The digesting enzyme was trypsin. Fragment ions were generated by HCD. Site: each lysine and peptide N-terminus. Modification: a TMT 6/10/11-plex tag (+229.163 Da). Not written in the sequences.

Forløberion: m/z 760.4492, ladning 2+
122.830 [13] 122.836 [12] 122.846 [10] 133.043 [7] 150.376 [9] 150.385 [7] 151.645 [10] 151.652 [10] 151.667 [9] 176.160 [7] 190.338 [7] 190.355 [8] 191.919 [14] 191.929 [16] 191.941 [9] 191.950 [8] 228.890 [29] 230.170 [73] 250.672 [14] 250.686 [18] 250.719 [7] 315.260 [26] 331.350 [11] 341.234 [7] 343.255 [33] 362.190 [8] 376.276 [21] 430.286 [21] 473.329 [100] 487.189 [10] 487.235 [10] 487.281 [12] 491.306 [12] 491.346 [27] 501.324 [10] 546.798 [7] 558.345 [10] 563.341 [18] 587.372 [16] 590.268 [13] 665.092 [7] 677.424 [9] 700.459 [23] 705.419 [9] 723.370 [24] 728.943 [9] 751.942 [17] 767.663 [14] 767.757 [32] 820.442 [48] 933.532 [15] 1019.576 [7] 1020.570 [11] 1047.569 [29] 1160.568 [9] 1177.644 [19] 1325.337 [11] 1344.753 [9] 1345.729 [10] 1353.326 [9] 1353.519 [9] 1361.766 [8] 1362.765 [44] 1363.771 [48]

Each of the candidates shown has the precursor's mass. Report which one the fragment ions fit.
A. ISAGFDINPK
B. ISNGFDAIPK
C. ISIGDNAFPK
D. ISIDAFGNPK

Selected: A, ISAGFDINPK. b and y ions matched: 14 for A, 6 for B, 6 for C and 8 for D.

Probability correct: 99%
Matched peaks: {"intact tag": 230.170, "a1": 315.260, "b1": 343.255, "y1": 376.276, "b2": 430.286, "y2": 473.329, "b3": 501.324, "b4": 558.345, "y3": 587.372, "a5": 677.424, "y4": 700.459, "b5": 705.419, "precursor-NH3++": 751.942, "b6": 820.442, "b7": 933.532, "y7": 1019.576, "b8": 1047.569, "y9": 1177.644}